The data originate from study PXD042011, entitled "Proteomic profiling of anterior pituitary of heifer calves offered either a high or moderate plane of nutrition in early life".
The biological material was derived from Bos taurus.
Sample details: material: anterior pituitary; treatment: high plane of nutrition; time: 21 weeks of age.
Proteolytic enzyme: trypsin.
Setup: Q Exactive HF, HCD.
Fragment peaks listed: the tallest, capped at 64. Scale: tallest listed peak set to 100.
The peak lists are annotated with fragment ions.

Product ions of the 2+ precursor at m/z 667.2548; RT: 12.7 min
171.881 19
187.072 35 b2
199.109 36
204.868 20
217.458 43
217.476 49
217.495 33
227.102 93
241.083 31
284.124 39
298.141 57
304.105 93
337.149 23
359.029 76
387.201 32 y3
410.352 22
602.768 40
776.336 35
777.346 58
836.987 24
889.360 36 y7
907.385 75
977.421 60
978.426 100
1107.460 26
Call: GEEEEEEDPDR
Estimated probability: 55%
Other contenders: -
Observed mass: 1332.495 Da